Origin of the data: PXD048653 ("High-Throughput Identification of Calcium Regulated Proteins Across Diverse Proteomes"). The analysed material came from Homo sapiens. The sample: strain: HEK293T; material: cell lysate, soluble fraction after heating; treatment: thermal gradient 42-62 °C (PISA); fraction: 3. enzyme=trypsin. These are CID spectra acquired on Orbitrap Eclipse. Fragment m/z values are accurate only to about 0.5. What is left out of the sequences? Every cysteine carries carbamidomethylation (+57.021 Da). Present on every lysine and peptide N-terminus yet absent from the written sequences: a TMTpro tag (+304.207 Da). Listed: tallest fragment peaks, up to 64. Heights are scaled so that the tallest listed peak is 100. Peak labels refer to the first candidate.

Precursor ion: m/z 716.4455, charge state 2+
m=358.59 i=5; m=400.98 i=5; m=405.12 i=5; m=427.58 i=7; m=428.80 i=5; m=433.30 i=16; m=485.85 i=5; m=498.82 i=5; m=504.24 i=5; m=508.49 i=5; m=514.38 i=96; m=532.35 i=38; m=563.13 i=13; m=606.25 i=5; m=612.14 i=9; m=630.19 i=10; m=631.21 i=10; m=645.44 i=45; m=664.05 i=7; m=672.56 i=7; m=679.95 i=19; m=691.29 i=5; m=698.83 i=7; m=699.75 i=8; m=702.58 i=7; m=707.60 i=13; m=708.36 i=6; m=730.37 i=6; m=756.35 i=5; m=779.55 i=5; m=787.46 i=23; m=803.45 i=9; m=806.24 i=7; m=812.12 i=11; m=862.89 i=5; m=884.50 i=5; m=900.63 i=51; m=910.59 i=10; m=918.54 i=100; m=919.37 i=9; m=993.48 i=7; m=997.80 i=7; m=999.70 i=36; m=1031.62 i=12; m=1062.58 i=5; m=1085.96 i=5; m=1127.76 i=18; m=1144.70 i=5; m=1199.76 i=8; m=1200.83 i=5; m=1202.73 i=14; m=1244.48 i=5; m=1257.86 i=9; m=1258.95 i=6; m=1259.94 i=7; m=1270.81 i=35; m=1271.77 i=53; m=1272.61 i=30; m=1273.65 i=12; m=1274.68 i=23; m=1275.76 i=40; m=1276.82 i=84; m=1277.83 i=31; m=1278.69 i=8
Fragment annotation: y4 = 514.38; y7 = 787.46; y8 = 900.63; y9 = 999.70; b1 = 433.30; b2 = 532.35; b3 = 645.44; b5 = 803.45; b6 = 918.54; b7 = 1031.62; b8 = 1144.70; b9 = 1257.86; b8-17 = 1127.76; precursor-18^2+ = 707.60; b6 iso1 = 919.37; b9 iso1 = 1258.95
Plausible peptides: {"QVIASDLIIR": "very high"}
Elemental formula: C58[13C]7H115N15[15N]2O18 | Protein: Low-density lipoprotein receptor-related protein 2 (LRP2, P98164) | Residues: 1634-1643